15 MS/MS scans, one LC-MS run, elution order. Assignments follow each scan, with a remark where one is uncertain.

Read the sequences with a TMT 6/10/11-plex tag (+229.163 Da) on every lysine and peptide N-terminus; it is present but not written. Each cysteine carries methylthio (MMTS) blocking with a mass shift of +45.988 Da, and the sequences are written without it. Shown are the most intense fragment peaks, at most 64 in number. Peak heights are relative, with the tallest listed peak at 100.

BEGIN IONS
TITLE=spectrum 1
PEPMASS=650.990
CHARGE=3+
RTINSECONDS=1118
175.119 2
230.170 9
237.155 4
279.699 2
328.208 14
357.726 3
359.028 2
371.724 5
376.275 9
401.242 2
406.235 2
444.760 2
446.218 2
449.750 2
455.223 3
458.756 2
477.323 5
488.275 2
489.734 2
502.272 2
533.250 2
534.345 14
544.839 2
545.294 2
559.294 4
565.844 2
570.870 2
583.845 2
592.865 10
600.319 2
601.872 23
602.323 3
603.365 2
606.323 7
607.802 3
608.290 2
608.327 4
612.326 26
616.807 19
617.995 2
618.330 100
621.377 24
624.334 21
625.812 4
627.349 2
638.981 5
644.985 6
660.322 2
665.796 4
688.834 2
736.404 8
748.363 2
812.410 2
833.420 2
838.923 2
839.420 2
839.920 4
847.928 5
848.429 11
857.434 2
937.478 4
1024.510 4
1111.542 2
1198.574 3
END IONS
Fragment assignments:
- y1, 376.275
- y2, 477.323
- y3, 534.345
- y4, 621.377
- y5, 736.404
- y7, 937.478
- y8, 1024.510
- y9, 1111.542
- y10, 1198.574
- b2++, 237.155
- b10++, 665.796
- y4-H2O, 603.365
- y6-NH3, 833.420
- b4-H3PO4++, 328.208
- b5-H3PO4++, 371.724
- b6-H2O++, 455.223
- b7-H3PO4++, 458.756
- b8-H3PO4++, 502.272
- b9-H3PO4++, 559.294
- b10-H3PO4++, 616.807
- b11-H3PO4++, 660.322
- b12-H3PO4++, 688.834
- prec-H3PO4+++, 618.330
- prec-H2O+++, 644.985
- intact tag, 230.170
Top candidate: SRLS[Phospho]SSSSNDSGTK
Confidence: good
Not ruled out: S[Phospho]RLSSSSSNDSGTK, speculative
The peaks do not settle the modification site.
Cleavages seen: 10 of 13
Taxon: Mus musculus
Neutral mass: 1949.948 Da

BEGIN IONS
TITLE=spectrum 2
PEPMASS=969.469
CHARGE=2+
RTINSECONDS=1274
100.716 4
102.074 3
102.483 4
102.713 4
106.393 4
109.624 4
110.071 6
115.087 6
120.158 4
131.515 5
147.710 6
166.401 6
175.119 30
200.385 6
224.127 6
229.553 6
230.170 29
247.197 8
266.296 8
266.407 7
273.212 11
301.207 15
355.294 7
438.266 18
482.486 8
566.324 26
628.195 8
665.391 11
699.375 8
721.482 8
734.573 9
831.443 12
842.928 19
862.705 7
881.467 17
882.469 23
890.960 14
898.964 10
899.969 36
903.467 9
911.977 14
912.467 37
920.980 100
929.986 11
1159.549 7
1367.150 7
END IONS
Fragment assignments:
- y1, 175.119
- b1, 301.207
- b2, 438.266
- b3, 566.324
- b4, 665.391
- b6, 881.467
- a1, 273.212
- immonium H, 110.071
- intact tag, 230.170
Top candidate: AHQVTDESLES[Phospho]TRR
Confidence: tentative
Not ruled out: AHQVTDES[Phospho]LESTRR, speculative; AHQVTDESLEST[Phospho]RR, speculative
The peaks do not settle the modification site.
Taxon: Mus musculus
Neutral mass: 1936.923 Da

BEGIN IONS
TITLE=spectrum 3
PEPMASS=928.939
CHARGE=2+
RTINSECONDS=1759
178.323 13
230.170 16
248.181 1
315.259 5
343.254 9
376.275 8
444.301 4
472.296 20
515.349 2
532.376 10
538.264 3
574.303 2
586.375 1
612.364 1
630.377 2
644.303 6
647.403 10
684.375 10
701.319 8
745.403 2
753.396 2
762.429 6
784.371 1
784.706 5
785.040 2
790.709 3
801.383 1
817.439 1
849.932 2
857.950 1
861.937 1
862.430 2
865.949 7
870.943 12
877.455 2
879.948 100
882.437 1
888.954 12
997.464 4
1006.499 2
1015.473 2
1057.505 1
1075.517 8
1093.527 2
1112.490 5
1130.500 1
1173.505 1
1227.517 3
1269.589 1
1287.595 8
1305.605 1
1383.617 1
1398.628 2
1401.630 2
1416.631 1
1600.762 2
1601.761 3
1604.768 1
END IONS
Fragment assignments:
- y1, 376.275
- y2, 532.376
- y3, 647.403
- y4, 762.429
- y5, 877.455
- y6, 1006.499
- y7, 1173.505
- b1, 343.254
- b2, 472.296
- b4, 684.375
- y2-NH3, 515.349
- y3-NH3, 630.377
- y4-NH3, 745.403
- y7-H3PO4, 1075.517
- y7-H3PO4++, 538.264
- y9-H3PO4, 1287.595
- y9-H3PO4++, 644.303
- y10-H3PO4, 1416.631
- b5-H3PO4, 753.396
- b6-H3PO4, 882.437
- b7-H3PO4, 997.464
- b8-H3PO4, 1112.490
- b9-H3PO4, 1227.517
- b10-H3PO4, 1383.617
- a1, 315.259
- a2, 444.301
- prec-H3PO4++, 879.948
- intact tag, 230.170
Top candidate: LEPDS[Phospho]EDDDRK
Confidence: firm
Not ruled out: -
Cleavages seen: 9 of 10
Taxon: Mus musculus
Neutral mass: 1855.863 Da

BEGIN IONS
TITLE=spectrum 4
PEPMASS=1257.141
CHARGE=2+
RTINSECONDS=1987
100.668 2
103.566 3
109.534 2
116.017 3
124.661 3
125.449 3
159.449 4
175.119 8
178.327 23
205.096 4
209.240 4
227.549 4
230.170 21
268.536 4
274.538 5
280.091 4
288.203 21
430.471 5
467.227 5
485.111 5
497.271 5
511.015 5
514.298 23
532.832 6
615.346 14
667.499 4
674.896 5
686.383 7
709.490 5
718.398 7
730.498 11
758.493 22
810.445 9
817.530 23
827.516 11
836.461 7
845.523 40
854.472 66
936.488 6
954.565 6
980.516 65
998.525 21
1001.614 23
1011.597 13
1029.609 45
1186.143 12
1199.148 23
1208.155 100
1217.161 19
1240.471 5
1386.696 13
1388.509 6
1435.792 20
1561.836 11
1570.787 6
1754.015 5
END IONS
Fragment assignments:
- y1, 175.119
- y2, 288.203
- y4, 514.298
- y5, 615.346
- y6, 686.383
- y8, 854.472
- b3, 758.493
- b4, 845.523
- b6, 1029.609
- b10, 1435.792
- b10++, 718.398
- y4-NH3, 497.271
- y8-H2O, 836.461
- y10-H3PO4, 980.516
- y14-H3PO4, 1386.696
- y16-H3PO4, 1570.787
- b4-H2O, 827.516
- b6-H2O, 1011.597
- b12-H3PO4, 1561.836
- a3, 730.498
- a4, 817.530
- a6, 1001.614
- prec-H3PO4++, 1208.155
- intact tag, 230.170
Top candidate: GNKSPSPPPDGS[Phospho]PAATPEIR
Confidence: firm
Not ruled out: -
Cleavages seen: 10 of 19
Taxon: Mus musculus
Neutral mass: 2512.267 Da

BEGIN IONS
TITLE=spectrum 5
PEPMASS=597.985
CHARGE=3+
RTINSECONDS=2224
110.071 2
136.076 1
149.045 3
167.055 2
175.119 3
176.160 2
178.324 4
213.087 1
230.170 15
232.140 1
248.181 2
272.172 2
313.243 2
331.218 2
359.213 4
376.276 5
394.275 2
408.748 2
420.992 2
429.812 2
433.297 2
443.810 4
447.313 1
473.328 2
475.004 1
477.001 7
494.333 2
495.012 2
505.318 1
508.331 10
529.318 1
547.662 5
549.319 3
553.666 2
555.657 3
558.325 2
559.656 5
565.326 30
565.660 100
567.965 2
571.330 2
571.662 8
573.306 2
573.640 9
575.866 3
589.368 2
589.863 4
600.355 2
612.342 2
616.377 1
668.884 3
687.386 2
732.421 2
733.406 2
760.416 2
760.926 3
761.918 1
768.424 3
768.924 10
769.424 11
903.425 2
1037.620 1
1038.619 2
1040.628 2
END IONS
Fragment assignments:
- y1, 175.119
- y2, 232.140
- b1, 359.213
- b3, 529.318
- b4, 600.355
- b5, 687.386
- a1, 331.218
- prec-H3PO4+++, 565.326
- immonium Y, 136.076
- intact tag, 230.170
Top candidate: ELGASVSKY[Phospho]SGR
Confidence: tentative
Not ruled out: ELGASVSKYS[Phospho]GR, speculative; ELGASVS[Phospho]KYSGR, speculative
The peaks do not settle the modification site.
Taxon: Mus musculus
Neutral mass: 1790.933 Da

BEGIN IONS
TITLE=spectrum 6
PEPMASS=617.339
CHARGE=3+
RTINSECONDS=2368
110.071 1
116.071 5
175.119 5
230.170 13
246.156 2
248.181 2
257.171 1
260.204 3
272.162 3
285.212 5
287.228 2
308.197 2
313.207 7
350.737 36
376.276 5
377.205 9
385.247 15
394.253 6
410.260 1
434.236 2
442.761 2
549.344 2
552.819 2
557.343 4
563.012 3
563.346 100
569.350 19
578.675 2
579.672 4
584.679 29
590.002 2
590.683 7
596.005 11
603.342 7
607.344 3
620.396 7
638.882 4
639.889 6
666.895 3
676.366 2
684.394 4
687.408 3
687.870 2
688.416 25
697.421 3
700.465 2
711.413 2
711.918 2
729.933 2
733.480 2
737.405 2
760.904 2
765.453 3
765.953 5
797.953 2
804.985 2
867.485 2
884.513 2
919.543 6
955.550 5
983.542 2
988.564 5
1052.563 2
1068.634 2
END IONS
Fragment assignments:
- y1, 175.119
- y2, 246.156
- y4, 700.465
- y4++, 350.737
- y5++, 434.236
- y11++, 737.405
- b1, 377.205
- b4, 684.394
- b7, 983.542
- y5-H3PO4++, 385.247
- y6-H3PO4, 884.513
- y6-H3PO4++, 442.761
- y7-H3PO4, 955.550
- y8-H3PO4, 1068.634
- y10-H3PO4++, 639.889
- y11-H3PO4++, 688.416
- b2-CH4SO, 410.260
- b4-CH4SO, 620.396
- b5-CH4SO, 733.480
- b7-CH4SO, 919.543
- b8-H3PO4, 1052.563
- prec-H3PO4+++, 584.679
- prec-CH4SO+++, 596.005
- internal PPL, 308.197
- internal PPLIAD, 607.344
- intact tag, 230.170
Top candidate: M[Oxidation]PPLIADS[Phospho]PKAR
Confidence: firm
Not ruled out: -
Cleavages seen: 6 of 11
Taxon: Mus musculus
Neutral mass: 1848.995 Da

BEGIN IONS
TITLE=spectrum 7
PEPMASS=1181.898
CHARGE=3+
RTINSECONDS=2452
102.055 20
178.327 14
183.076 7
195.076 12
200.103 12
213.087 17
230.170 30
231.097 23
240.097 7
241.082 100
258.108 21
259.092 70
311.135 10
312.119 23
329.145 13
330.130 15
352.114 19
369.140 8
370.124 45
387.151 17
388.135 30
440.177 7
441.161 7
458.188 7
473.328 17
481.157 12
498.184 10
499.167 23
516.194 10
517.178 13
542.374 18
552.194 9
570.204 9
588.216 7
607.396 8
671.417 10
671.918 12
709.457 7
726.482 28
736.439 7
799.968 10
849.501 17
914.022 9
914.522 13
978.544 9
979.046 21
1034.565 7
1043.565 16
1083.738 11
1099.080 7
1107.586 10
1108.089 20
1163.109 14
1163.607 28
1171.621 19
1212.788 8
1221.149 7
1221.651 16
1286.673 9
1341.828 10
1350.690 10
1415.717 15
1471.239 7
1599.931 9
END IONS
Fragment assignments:
- y2, 473.328
- y4, 726.482
- y5, 1083.738
- y5++, 542.374
- y6, 1212.788
- y7, 1341.828
- y7++, 671.417
- y4-NH3, 709.457
- immonium E, 102.055
- intact tag, 230.170
- y7++ 13C, 671.918
Top candidate: MS[Phospho]DEETEQVEEEAQEEEEKPRPK
Confidence: fair
Not ruled out: MSDEET[Phospho]EQVEEEAQEEEEKPRPK, speculative
The peaks do not settle the modification site.
Taxon: Mus musculus
Neutral mass: 3542.672 Da

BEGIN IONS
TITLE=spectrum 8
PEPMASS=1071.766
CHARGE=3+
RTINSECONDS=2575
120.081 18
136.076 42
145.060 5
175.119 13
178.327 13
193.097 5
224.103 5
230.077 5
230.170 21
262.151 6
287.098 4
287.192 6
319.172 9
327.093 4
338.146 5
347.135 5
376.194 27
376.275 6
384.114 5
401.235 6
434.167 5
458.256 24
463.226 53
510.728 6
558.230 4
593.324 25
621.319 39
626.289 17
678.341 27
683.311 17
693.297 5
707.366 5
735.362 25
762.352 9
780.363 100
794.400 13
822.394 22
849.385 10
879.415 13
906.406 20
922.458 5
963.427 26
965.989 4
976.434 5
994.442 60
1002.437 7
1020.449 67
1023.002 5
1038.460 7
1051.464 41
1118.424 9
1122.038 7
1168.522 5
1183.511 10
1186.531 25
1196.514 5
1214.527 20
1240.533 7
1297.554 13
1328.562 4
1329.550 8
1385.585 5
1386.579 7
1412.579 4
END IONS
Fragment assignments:
- y1, 175.119
- y2, 262.151
- y3, 319.172
- y4, 376.194
- y5, 463.226
- y6, 626.289
- y7, 683.311
- y8, 780.363
- y12, 1118.424
- b1, 287.192
- b3, 401.235
- b4, 458.256
- b5, 621.319
- b6, 678.341
- b7, 735.362
- b8, 822.394
- b9, 879.415
- b10, 994.442
- b11, 1051.464
- b12, 1214.527
- b13, 1328.562
- b14, 1385.585
- y8-H2O, 762.352
- y9-H3PO4, 849.385
- y10-H3PO4, 906.406
- y11-H3PO4, 963.427
- y12-H3PO4, 1020.449
- y12-H3PO4++, 510.728
- y13-H3PO4, 1183.511
- y14-H3PO4, 1240.533
- y15-H3PO4, 1297.554
- y16-H3PO4, 1412.579
- b10-H2O, 976.434
- b12-H2O, 1196.514
- a5, 593.324
- a7, 707.366
- a8, 794.400
- a12, 1186.531
- internal GS, 145.060
- internal ND, 230.077
- internal GND, 287.098
- internal FGND, 434.167
- immonium F, 120.081
- immonium Y, 136.076
- intact tag, 230.170
- b14 13C, 1386.579
Top candidate: GGGGYGGSGDGYNGFGNDGGYGGGS[Phospho]PGYSGGSR
Confidence: firm
Not ruled out: -
Cleavages seen: 22 of 32
Taxon: Mus musculus
Neutral mass: 3212.276 Da

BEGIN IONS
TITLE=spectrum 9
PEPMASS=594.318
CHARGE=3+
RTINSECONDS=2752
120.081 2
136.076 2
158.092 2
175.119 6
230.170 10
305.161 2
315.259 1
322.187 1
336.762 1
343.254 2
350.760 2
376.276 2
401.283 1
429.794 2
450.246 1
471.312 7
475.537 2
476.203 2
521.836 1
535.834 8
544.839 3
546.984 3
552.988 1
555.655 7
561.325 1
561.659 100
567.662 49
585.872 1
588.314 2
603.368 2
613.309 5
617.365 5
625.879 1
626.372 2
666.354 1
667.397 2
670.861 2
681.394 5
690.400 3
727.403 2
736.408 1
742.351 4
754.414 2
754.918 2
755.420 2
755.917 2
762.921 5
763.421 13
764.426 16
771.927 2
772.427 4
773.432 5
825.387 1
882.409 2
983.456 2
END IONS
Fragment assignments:
- y1, 175.119
- y2, 322.187
- y3, 450.246
- y4, 613.309
- y5, 742.351
- b1, 343.254
- b2++, 350.760
- b3++, 401.283
- b4++, 429.794
- b7++, 666.354
- y1-NH3, 158.092
- y2-NH3, 305.161
- y6-H3PO4, 825.387
- y7-H3PO4, 882.409
- y8-H3PO4, 983.456
- y9-H3PO4++, 670.861
- b5-H3PO4++, 471.312
- b6-H3PO4++, 535.834
- b7-H3PO4++, 617.365
- b8-H3PO4++, 681.394
- a1, 315.259
- prec-H3PO4+++, 561.659
- prec-H2O+++, 588.314
- immonium F, 120.081
- immonium Y, 136.076
- intact tag, 230.170
Top candidate: LKTGT[Phospho]EYQFR
Confidence: firm
Not ruled out: -
Cleavages seen: 9 of 9
Taxon: Mus musculus
Neutral mass: 1779.932 Da

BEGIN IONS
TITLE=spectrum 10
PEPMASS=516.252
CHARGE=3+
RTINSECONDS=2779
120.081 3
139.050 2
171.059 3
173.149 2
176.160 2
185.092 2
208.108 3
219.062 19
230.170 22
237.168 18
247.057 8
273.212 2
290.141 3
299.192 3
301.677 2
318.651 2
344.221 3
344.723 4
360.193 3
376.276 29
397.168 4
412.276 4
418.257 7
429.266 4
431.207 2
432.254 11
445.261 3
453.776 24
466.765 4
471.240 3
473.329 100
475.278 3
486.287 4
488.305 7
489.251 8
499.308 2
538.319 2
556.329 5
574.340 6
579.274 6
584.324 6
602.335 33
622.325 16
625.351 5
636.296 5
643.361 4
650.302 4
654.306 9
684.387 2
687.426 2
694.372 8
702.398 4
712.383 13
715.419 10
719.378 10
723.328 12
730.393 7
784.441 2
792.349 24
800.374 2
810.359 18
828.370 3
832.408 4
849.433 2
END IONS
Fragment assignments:
- y1, 376.276
- y2, 473.329
- y2++, 237.168
- y3, 622.325
- y4, 719.378
- y4++, 360.193
- b1, 397.168
- b4, 654.306
- b6, 828.370
- b2-H3PO4, 412.276
- b3-H3PO4, 499.308
- b3-H2O, 579.274
- b4-H3PO4, 556.329
- b4-H2O, 636.296
- b5-H3PO4, 643.361
- b5-H2O, 723.328
- b6-H3PO4, 730.393
- b6-H2O, 810.359
- a6, 800.374
- internal SP, 185.092
- internal PC-CO, 219.062
- internal PC, 247.057
- intact tag, 230.170
Top candidate: S[Phospho]LSGSSPCPK
Confidence: firm
Not ruled out: -
Cleavages seen: 6 of 9
Taxon: Mus musculus
Neutral mass: 1545.734 Da

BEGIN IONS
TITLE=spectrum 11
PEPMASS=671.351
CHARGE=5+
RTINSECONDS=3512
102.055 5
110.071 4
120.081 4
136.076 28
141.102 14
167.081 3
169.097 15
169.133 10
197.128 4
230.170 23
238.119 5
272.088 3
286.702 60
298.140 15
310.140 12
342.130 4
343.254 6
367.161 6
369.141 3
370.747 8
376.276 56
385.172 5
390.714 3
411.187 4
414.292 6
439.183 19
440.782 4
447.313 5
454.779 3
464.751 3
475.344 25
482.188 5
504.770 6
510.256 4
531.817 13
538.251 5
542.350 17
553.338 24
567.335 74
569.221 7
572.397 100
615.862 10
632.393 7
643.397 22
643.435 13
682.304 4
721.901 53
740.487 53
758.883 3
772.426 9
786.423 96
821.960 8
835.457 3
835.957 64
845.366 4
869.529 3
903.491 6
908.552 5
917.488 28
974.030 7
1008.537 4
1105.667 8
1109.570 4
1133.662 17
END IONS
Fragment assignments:
- y1, 376.276
- y2, 475.344
- y3, 572.397
- y3++, 286.702
- y4, 643.435
- y5, 740.487
- y5++, 370.747
- y6, 869.529
- b7, 908.552
- b7++, 454.779
- b9++, 531.817
- b10, 1133.662
- b10++, 567.335
- b11++, 615.862
- b13++, 721.901
- b14++, 786.423
- b15++, 835.957
- b16++, 917.488
- b17++, 974.030
- b18-H2O++, 1008.537
- b20-H3PO4++, 1109.570
- a10, 1105.667
- internal PA-CO, 141.102
- internal PA, 169.097
- internal PV-CO, 169.133
- internal PV, 197.128
- internal PAE, 298.140
- internal PPD, 310.140
- internal PDE, 342.130
- internal PPDE, 439.183
- internal PPDEV, 538.251
- immonium E, 102.055
- immonium Y, 136.076
- intact tag, 230.170
Top candidate: GPARPSLPGAPPDEVYLSDS[Phospho]PAEPAPVK
Confidence: tentative
Not ruled out: GPARPSLPGAPPDEVYLS[Phospho]DSPAEPAPVK, speculative
The peaks do not settle the modification site.
Taxon: Mus musculus
Neutral mass: 3351.719 Da

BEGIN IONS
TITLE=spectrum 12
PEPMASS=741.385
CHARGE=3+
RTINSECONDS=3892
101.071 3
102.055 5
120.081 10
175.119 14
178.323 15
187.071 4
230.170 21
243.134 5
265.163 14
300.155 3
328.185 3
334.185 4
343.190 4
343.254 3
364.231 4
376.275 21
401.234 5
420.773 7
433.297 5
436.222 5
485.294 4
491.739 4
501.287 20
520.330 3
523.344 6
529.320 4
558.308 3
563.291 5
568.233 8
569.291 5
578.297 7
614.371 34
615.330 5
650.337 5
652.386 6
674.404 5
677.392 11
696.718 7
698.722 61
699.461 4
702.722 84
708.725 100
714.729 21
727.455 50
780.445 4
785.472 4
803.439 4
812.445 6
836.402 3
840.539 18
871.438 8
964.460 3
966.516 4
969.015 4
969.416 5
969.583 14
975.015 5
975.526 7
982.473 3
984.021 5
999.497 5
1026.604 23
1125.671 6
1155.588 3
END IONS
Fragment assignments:
- y1, 175.119
- y4, 529.320
- y4++, 265.163
- y8, 969.416
- b3, 501.287
- b4, 614.371
- b5, 727.455
- b6, 840.539
- b7, 969.583
- b8, 1026.604
- b9, 1125.671
- y6-H3PO4++, 343.190
- y8-H3PO4, 871.438
- y8-H3PO4++, 436.222
- y9-H3PO4, 999.497
- y11-H3PO4, 1155.588
- y11-H3PO4++, 578.297
- y15-H3PO4++, 812.445
- b17-H3PO4++, 975.526
- a5, 699.461
- prec-H3PO4+++, 708.725
- internal EG, 187.071
- internal LE, 243.134
- internal LEG, 300.155
- internal VDL, 328.185
- immonium Q, 101.071
- immonium E, 102.055
- intact tag, 230.170
Top candidate: GVDLLLEGVQGESS[Phospho]PTRR
Confidence: good
Not ruled out: GVDLLLEGVQGES[Phospho]SPTRR, speculative
The peaks do not settle the modification site.
Cleavages seen: 10 of 17
Taxon: Mus musculus
Neutral mass: 2221.133 Da

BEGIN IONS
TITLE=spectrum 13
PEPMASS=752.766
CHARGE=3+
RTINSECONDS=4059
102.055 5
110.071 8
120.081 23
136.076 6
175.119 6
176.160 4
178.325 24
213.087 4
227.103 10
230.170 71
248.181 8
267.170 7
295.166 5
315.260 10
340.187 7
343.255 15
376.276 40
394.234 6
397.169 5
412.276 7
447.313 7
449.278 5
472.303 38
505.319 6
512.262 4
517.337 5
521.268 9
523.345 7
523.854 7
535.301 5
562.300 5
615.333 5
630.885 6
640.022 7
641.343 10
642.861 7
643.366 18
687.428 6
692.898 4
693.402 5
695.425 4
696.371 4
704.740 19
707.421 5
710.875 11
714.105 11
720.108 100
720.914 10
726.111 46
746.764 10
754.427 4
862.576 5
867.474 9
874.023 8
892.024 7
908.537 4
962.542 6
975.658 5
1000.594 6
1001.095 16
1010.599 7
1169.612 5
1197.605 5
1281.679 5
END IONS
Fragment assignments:
- y1, 376.276
- y2, 505.319
- y3, 862.576
- y4, 975.658
- y5++, 523.854
- y12++, 874.023
- b1, 343.255
- y13-H3PO4++, 908.537
- b2-H3PO4, 412.276
- b13-H3PO4++, 892.024
- a1, 315.260
- prec-H3PO4+++, 720.108
- prec-H2O+++, 746.764
- immonium E, 102.055
- intact tag, 230.170
Top candidate: IS[Phospho]GTTALQEALKEK
Confidence: fair
Not ruled out: ISGTT[Phospho]ALQEALKEK, speculative; ISGT[Phospho]TALQEALKEK, speculative
The peaks do not settle the modification site.
Neutral mass: 2255.276 Da

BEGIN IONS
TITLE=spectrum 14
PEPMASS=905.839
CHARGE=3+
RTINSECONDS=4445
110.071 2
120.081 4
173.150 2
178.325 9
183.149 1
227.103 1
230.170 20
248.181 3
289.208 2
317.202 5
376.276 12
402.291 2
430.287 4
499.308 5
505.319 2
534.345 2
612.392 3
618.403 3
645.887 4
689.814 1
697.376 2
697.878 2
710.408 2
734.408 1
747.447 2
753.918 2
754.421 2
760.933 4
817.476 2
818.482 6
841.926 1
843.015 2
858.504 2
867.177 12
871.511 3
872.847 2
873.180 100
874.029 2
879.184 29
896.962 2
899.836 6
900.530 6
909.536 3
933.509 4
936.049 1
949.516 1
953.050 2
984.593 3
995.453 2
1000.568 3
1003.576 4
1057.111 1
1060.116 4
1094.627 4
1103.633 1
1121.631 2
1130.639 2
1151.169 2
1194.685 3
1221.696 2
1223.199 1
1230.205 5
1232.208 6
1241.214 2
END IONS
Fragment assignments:
- y1, 376.276
- y2, 505.319
- y3, 618.403
- y4, 747.447
- y5, 818.482
- y6, 933.509
- y7++, 645.887
- y8++, 710.408
- y9++, 760.933
- y10++, 817.476
- y12++, 909.536
- y13++, 953.050
- y14++, 1003.576
- y15++, 1060.116
- b1, 317.202
- b2, 430.287
- b13++, 949.516
- y16-H3PO4++, 1094.627
- y17-H3PO4++, 1151.169
- b3-H3PO4, 499.308
- b4-H3PO4, 612.392
- b7-H3PO4, 871.511
- b8-H3PO4, 984.593
- b12-H3PO4++, 843.015
- b13-H3PO4++, 900.530
- b14-H3PO4++, 936.049
- b15-H3PO4++, 1000.568
- b16-H3PO4++, 1057.111
- b17-H3PO4++, 1121.631
- a1, 289.208
- a2, 402.291
- prec-H3PO4+++, 873.180
- prec-H2O+++, 899.836
- intact tag, 230.170
Top candidate: SIS[Phospho]LTSALLTEKDAELEK
Confidence: firm
Not ruled out: -
Cleavages seen: 16 of 17
Taxon: Mus musculus
Neutral mass: 2714.495 Da

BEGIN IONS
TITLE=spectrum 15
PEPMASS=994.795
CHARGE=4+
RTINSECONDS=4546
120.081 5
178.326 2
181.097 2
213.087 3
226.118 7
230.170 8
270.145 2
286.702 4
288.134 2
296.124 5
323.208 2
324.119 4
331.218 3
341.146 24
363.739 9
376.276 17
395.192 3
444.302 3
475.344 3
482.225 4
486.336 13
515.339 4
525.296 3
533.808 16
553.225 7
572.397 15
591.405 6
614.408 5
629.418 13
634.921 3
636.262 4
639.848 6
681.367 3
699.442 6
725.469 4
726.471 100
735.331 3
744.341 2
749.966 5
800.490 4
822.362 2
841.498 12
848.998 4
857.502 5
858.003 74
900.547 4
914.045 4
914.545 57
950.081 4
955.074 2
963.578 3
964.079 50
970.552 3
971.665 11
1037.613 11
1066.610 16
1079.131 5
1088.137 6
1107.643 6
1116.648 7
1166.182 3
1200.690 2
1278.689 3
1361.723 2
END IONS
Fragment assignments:
- y1, 376.276
- y2, 475.344
- y3, 572.397
- y3++, 286.702
- y4, 629.418
- y5, 726.471
- y5++, 363.739
- y6, 841.498
- y8, 1066.610
- y8++, 533.808
- y10, 1278.689
- y10++, 639.848
- b1, 331.218
- b2, 444.302
- b3, 515.339
- b4, 614.408
- b5, 971.665
- b5++, 486.336
- b7++, 591.405
- b8++, 634.921
- b9++, 699.442
- b10++, 749.966
- b11++, 800.490
- b12++, 858.003
- b13++, 914.545
- b14++, 964.079
- b15++, 1037.613
- b16++, 1088.137
- b17++, 1116.648
- b18++, 1166.182
- y8-NH3++, 525.296
- y11-H3PO4, 1361.723
- y11-H3PO4++, 681.367
- b12-H2O++, 848.998
- b14-H2O++, 955.074
- b16-H2O++, 1079.131
- b17-H2O++, 1107.643
- b19-H2O++, 1200.690
- internal PD, 213.087
- internal PQ, 226.118
- internal DPQ, 341.146
- internal PDPQD, 553.225
- immonium F, 120.081
- intact tag, 230.170
Top candidate: TLAVKPLSETTDLVFTGVSVT[Phospho]PDPQDPGPVK
Confidence: good
Not ruled out: TLAVKPLSETTDLVFTGVS[Phospho]VTPDPQDPGPVK, speculative
The peaks do not settle the modification site.
Cleavages seen: 25 of 30
Taxon: Mus musculus
Neutral mass: 3975.151 Da

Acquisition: Derived from Mus musculus. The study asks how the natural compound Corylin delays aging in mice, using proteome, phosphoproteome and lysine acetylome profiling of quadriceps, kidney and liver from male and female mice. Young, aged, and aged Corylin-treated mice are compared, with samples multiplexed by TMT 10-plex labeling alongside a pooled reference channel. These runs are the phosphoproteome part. Experimental condition: strain: C57BL/6J; material: quadriceps muscle; extract: TiO2 phosphopeptide enrichment (acetyl-lysine flow-through); sex: male; mixed groups: young, aged, aged + Corylin, pooled reference. Digestion: trypsin. Instrument = Orbitrap Fusion Lumos.